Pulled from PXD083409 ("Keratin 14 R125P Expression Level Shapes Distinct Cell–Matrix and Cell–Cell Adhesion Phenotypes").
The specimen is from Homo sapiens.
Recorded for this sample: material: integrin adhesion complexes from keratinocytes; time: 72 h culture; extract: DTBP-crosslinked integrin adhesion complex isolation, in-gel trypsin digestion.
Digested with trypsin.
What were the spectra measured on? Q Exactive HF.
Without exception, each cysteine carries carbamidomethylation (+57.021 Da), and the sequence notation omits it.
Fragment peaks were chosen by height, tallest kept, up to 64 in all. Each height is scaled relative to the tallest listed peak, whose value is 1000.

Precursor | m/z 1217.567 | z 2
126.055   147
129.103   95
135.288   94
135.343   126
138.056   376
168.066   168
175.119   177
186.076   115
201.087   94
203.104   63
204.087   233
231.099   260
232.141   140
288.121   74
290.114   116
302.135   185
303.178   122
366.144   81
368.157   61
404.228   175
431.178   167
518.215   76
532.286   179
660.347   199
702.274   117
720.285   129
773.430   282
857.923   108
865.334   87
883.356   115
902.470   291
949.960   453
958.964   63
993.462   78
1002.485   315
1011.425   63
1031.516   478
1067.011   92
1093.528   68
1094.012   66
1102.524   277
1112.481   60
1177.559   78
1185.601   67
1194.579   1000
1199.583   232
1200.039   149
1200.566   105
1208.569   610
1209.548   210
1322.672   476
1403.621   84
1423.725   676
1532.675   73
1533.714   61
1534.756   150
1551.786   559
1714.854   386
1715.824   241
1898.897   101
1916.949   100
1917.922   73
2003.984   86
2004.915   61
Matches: {"TEAESW[+15.9949]YQTKYEELQQTAGR": "90%"}
Monoisotopic mass: 2433.1084 Da | Intensity explained: 79% | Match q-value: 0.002 | Source protein: Keratin, type II cytoskeletal 5 (KRT5, P13647) | Location: 355-374 | Protein's organism: Homo sapiens | Residues the ladder does not order: T1-E2
Annotation:
mz,ion
175.119,y1
201.087,internal-EA
203.104,a2
231.099,b2
232.141,y2
288.121,internal-AES
290.114,internal-SW[+15.9949]
302.135,b3
303.178,y3
366.144,internal-W[+15.9949]Y
404.228,y4
431.178,b4
518.215,b5
532.286,y5
660.347,y6
702.274,b6-H2O
720.285,b6
773.430,y7
857.923,y14++
865.334,b7-H2O
883.356,b7
902.470,y8
949.960,y15-H2O++
958.964,y15++
993.462,y16-H2O++
1002.485,y16++
1011.425,b8
1031.516,y9
1067.011,y17++
1093.528,y18-H2O++
1094.012,y18-NH3++
1102.524,y18++
1112.481,b9
1177.559,y10-NH3
1194.579,y10
1208.569,p-H2O++
1322.672,y11
1403.621,b11
1423.725,y12
1532.675,b12
1534.756,y13-NH3
1551.786,y13
1714.854,y14
1898.897,y15-H2O
1916.949,y15
2003.984,y16